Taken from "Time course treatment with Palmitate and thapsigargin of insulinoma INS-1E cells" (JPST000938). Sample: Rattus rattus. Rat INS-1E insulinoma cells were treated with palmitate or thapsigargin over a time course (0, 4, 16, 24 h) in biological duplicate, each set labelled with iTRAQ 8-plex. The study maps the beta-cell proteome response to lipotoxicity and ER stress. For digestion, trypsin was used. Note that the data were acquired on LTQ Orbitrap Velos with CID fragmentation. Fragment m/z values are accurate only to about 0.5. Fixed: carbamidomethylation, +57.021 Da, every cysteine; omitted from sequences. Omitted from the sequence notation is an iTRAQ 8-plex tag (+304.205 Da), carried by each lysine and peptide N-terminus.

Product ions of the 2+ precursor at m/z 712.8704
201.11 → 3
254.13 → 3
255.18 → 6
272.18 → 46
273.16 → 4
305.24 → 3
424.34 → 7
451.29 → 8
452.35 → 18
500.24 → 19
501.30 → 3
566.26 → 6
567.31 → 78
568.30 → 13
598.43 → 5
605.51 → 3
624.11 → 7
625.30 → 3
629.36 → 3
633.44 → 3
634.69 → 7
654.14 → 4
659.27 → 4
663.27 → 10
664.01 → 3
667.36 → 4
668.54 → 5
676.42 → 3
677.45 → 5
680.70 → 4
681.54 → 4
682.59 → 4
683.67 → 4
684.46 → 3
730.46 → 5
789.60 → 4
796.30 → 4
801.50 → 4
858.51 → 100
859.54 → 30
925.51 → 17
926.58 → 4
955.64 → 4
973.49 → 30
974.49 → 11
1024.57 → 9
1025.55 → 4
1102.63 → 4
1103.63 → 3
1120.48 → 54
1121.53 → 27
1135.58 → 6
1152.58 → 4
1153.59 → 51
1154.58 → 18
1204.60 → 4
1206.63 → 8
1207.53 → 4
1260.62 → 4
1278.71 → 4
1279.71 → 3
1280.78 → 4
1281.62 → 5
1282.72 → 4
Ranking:
1. FDGATEVEPR, probability 99%
Modified residues: only the fixed ones
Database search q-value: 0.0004
Source protein: Protein Wnt-4 (Wnt4, Q9QXQ5)
Residues: 238-247
Neutral mass: 1423.726 Da
Stretches of unproven order: P9-R10
Peak identities: 254.13 (y2-H2O); 255.18 (y2-NH3); 272.18 (y2); 424.34 (a1); 452.35 (b1); 500.24 (y4); 501.30 (y4 isotope); 567.31 (b2); 568.30 (b2 isotope); 629.36 (y5); 667.36 (a4); 677.45 (b4-H2O); 730.46 (y6); 796.30 (b5); 801.50 (y7); 858.51 (y8); 859.54 (y8 isotope); 925.51 (b6); 926.58 (b6 isotope); 973.49 (y9); 974.49 (y9 isotope); 1024.57 (b7); 1025.55 (b7 isotope); 1135.58 (b8-H2O); 1153.59 (b8); 1154.58 (b8 isotope)